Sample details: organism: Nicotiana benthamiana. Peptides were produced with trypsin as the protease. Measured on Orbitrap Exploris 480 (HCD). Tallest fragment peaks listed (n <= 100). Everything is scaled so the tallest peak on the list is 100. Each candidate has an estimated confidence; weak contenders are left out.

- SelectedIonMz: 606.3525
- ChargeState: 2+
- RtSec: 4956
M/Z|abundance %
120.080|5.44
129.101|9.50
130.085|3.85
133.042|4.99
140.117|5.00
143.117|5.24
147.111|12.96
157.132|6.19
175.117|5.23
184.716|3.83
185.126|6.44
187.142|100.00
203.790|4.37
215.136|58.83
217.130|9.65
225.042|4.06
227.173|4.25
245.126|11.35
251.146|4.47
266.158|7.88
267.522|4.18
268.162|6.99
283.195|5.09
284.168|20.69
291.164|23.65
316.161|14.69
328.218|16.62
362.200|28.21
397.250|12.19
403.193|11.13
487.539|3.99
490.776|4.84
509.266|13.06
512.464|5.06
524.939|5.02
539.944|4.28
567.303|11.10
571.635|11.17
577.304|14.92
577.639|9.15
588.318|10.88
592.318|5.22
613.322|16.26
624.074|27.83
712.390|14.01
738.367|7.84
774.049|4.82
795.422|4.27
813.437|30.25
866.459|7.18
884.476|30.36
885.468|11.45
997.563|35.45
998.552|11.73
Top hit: TLLATVTDLHK 99%
PTMs: none | Monoisotopic mass: 1210.6921 Da
Marked peaks: 129.101 -> y1-H2O, 130.085 -> y1-NH3, 147.111 -> y1, 157.132 -> int LA-CO, 185.126 -> int LA, 187.142 -> a2, 215.136 -> b2, 227.173 -> int LL, 251.146 -> int LH, 266.158 -> y2-H2O, 284.168 -> y2, 328.218 -> b3, 397.250 -> y3, 613.322 -> y5, 712.390 -> y6, 795.422 -> y7-H2O, 813.437 -> y7, 866.459 -> y8-H2O, 884.476 -> y8, 997.563 -> y9